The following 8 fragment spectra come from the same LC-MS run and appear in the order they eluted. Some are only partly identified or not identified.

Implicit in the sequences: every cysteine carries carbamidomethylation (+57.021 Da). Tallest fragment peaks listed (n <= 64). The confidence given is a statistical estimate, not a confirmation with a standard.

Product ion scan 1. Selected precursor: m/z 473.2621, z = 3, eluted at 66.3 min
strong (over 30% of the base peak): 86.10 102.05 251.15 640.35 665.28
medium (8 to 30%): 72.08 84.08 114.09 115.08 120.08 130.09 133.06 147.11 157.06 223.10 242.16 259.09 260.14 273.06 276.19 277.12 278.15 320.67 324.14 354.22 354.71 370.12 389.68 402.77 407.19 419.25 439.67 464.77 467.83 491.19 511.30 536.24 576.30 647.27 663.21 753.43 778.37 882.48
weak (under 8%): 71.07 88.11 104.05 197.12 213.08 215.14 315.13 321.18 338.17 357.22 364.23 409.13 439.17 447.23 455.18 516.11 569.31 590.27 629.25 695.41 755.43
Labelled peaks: {"L/I immonium": 86.10, "M immonium": 104.05, "y1-NH3": 130.09, "y1": 147.11, "y2-H2O": 260.14, "y2": 278.15, "b6 2+": 320.67, "b6": 640.35, "b7": 753.43}
Top candidate: TSPRPTLSGIQMK selected as M+2, probability 45%; or none of these, probability 55%

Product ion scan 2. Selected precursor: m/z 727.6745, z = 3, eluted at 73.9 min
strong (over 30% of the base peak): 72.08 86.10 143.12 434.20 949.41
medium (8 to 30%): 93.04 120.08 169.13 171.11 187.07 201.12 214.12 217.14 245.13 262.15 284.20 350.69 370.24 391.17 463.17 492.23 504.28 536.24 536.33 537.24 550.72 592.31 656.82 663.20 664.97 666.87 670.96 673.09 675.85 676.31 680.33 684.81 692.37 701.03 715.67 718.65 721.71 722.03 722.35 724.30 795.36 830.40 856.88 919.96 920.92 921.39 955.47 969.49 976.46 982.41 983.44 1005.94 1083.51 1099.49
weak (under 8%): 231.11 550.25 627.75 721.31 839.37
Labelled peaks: {"V immonium": 72.08, "L/I immonium": 86.10, "F immonium": 120.08, "a2": 143.12, "y2": 262.15, "b3": 284.20, "y4": 434.20, "y9 2+": 492.23, "b5": 504.28, "y18 3+": 670.96, "y6": 680.33, "y7": 795.36, "y15 2+": 839.37, "y17 2+": 949.41, "b9-H2O": 982.41, "y9": 983.44, "y18 2+": 1005.94, "b10": 1099.49}
Top candidate: GILGYTEEDVVSTDFVGDSR with a sodium ion in place of a proton (+21.982 Da); the site is not settled, probability 40%; or none of these, probability 60%

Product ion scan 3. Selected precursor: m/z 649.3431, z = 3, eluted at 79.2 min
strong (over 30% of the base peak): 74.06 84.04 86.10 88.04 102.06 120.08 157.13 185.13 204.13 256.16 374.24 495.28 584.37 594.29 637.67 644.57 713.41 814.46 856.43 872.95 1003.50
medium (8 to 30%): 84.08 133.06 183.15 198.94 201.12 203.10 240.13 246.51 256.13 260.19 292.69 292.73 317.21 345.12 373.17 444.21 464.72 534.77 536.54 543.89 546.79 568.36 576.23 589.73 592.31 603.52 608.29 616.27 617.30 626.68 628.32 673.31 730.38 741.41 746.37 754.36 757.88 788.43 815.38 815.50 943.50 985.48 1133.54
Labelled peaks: {"E-H2O immonium": 84.04, "K-NH3 immonium": 84.08, "L/I immonium": 86.10, "E immonium": 102.06, "F immonium": 120.08, "a2": 157.13, "b2": 185.13, "internal TV": 201.12, "y2": 204.13, "b3": 256.16, "y6 2+": 292.69, "y3": 317.21, "internal GTVD": 373.17, "y4": 374.24, "b6-H2O": 495.28, "y6": 584.37, "y11-H2O 2+": 594.29, "b7": 628.32, "y7": 713.41, "b8": 741.41, "y14-H2O 2+": 757.88, "y8": 814.46, "b9": 856.43, "y17-NH3 2+": 872.95, "y9": 943.50, "b10-H2O": 985.48, "b10": 1003.50}
Top candidate: ALAGTVDIDFETEPIGLGK, probability 99%
Theoretical neutral mass: 1945.0044 Da; Error: +1.6 ppm; Specificity: one end was not made by the enzyme

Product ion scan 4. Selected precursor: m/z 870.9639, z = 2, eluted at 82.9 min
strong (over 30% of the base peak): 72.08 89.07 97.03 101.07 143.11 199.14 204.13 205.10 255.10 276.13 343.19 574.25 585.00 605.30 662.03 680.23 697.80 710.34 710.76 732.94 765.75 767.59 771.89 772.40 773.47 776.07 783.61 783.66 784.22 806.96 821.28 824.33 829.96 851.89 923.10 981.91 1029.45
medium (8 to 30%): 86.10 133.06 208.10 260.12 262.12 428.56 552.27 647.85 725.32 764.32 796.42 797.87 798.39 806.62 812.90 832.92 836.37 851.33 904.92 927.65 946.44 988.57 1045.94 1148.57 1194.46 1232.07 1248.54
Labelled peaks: none
Top candidate: none found

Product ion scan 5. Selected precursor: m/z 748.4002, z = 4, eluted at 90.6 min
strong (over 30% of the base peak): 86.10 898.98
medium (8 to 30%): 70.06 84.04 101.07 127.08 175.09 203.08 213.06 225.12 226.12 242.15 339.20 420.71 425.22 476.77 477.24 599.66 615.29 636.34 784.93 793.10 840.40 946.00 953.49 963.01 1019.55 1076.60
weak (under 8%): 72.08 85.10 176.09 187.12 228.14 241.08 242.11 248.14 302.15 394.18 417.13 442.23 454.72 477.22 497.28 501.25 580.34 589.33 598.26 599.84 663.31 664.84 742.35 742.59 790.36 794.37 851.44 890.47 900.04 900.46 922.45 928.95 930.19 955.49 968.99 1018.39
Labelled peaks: {"P immonium": 70.06, "V immonium": 72.08, "L/I immonium": 86.10, "Q immonium": 101.07, "a2": 175.09, "b2": 203.08, "internal PQ": 226.12, "internal VQ": 228.14, "internal QI": 242.15, "b3": 302.15, "internal PQI": 339.20, "y7-NH3 2+": 442.23, "b5": 501.25, "internal PQILQ": 580.34, "b6-NH3": 598.26, "y15 3+": 599.66, "y10 2+": 599.84, "b6": 615.29, "y13 2+": 784.93, "b8": 840.40, "y15-NH3 2+": 890.47, "y15 2+": 898.98, "y7": 900.46, "y24 3+": 930.19, "b9": 953.49, "y16 2+": 963.01, "y17 2+": 1019.55}
Top candidate: AMVQANPQILQPMLQELGKQNPQLMR(+14.02), probability 15%; or AMVQANPQILQPMLQELGK(+14.02)QNPQLMR, probability 15%; or AMVQANPQILQPMLQE(+14.02)LGKQNPQLMR, probability 5%; or none of these, probability 65%
Same sequence; the site is what is uncertain.

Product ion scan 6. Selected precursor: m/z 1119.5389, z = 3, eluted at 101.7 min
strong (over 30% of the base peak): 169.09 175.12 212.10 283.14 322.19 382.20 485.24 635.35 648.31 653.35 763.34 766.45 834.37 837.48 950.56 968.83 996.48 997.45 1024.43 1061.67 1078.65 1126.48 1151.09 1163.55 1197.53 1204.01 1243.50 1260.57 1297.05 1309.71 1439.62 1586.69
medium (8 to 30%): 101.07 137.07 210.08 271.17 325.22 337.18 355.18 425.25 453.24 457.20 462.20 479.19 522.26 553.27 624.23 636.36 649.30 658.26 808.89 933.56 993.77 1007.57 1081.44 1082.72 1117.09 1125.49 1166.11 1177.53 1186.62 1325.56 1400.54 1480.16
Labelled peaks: {"a2": 101.07, "y1": 175.12, "b4": 283.14, "y2": 322.19, "b5": 382.20, "a6": 425.25, "b6": 453.24, "internal PSNY": 462.20, "y3": 485.24, "b7-H2O": 522.26, "b8-H2O": 635.35, "y4": 648.31, "b8": 653.35, "y5": 763.34, "b9": 766.45, "y6": 834.37, "b10": 837.48, "b11": 950.56, "y7": 997.45, "b12": 1007.57, "y16 2+": 1024.43, "y8": 1126.48, "y9": 1197.53, "y20 2+": 1204.01, "y21 2+": 1260.57, "b15": 1309.71, "y10": 1325.56, "y11": 1439.62, "y12": 1586.69}
Top candidate: AGPGVASILAIGTSNPSNYFNQAEYADYYFR, probability 75%; or none of these, probability 25%

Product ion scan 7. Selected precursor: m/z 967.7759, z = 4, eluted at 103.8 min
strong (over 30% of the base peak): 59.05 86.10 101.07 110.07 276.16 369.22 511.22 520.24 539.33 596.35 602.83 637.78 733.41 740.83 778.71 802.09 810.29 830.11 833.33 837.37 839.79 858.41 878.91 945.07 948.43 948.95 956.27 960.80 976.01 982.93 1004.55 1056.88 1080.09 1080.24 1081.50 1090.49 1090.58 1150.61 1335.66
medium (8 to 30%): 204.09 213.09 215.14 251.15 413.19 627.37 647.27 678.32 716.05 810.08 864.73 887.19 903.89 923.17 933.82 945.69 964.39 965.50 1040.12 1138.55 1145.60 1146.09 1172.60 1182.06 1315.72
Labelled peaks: none
Top candidate: unknown

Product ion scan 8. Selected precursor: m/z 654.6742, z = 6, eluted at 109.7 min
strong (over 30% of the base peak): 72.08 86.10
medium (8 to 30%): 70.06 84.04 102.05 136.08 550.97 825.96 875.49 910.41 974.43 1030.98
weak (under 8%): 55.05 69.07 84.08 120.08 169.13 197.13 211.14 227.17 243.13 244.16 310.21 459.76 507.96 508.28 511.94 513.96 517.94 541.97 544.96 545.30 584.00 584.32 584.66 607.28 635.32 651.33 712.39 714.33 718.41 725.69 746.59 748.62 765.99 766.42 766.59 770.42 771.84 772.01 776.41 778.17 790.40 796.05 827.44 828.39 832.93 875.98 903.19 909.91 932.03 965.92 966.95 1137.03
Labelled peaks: {"P immonium": 70.06, "V immonium": 72.08, "E-H2O immonium": 84.04, "K-NH3 immonium": 84.08, "L/I immonium": 86.10, "E immonium": 102.05, "Y immonium": 136.08, "a2": 169.13, "b2": 197.13, "internal PL": 211.14, "internal LE": 243.13, "y2": 244.16, "internal PVL": 310.21, "b14 3+": 508.28, "b15 3+": 550.97, "b16 3+": 584.00, "y11 2+": 714.33, "b13 2+": 718.41, "y12 2+": 771.84, "b15 2+": 825.96, "y13 2+": 828.39, "b16 2+": 875.49, "y14 2+": 909.91, "y14 2+ isotope": 910.41, "b17 2+": 932.03, "y15-NH3 2+": 965.92, "y15 2+": 974.43, "y16 2+": 1030.98}
Top candidate: VPVLVHHDKPLAESQVILEYIDETWENYPILPK plus a potassium ion in place of a proton (+37.956 Da), site not determined, probability 40%; or none of these, probability 60%

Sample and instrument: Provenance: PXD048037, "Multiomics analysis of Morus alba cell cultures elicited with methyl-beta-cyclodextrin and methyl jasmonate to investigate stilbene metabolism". Species: Morus alba. Recorded for this sample: material: suspension culture cells; extract: total protein, phenol extraction, tryptic digest; time: 72 h. The digest was prepared with trypsin. Peptides were fragmented with CID and the spectra were recorded on 6550 iFunnel Q-TOF LC/MS.